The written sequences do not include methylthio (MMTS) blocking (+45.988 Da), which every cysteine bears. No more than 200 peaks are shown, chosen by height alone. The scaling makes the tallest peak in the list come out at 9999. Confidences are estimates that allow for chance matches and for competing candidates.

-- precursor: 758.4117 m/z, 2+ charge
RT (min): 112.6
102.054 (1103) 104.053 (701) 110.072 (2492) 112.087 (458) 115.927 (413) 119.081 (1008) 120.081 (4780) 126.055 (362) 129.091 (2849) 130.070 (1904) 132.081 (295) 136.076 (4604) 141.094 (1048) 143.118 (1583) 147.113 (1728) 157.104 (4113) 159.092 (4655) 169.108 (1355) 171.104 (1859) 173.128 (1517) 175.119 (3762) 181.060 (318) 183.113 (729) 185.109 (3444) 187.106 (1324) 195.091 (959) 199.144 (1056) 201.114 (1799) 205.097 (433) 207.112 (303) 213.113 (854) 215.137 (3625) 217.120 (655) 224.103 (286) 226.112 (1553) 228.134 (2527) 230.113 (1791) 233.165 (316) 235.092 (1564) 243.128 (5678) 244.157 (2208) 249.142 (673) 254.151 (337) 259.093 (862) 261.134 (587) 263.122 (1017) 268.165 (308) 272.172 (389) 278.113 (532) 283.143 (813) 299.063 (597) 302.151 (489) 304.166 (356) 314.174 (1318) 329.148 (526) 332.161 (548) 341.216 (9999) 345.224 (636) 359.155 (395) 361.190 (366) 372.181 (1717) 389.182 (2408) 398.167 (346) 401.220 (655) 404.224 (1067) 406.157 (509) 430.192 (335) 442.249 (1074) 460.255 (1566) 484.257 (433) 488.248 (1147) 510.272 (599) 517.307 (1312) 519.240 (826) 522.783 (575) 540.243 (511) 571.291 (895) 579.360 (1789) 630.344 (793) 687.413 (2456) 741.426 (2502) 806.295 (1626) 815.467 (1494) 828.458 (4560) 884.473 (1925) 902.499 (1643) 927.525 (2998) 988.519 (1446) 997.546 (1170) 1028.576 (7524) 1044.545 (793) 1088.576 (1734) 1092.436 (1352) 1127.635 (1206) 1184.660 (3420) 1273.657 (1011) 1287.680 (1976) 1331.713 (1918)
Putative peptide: SPFGVTVSPAVELGR
ID confidence: very strong, 99%
PTMs: none; Formula: C68H110N18O21; Theoretical neutral mass: 1514.8093 Da; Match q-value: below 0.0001; Protein: Filamin (Q90WF1); Position in protein: 943-957; Protein's organism: Gallus gallus; Order taken from the database: S1-F3, P9-E12, L13-G14
Assignments: y10 1028.576 | immonium F 120.081 | y8 828.458 | y1 175.119 | y12 1184.660 | y9 927.525 | y7 741.426 | b4 389.182 | a5 460.255 | y11 1127.635 | b5 488.248 | immonium E 102.054 | b6-H2O 571.291 | internal-PFGV 401.220 | y3 345.224 | b3 332.161 | internal-PFG 302.151 | immonium R-NH3 112.087 | a4 361.190 | a3 304.166 | internal-PAV 268.165

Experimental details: This sample is of Gallus gallus origin. Sample conditions: strain: specific-pathogen-free White Leghorn; material: spleen; time: 4 days post-infection. enzyme=trypsin. Source instrument: Q Exactive.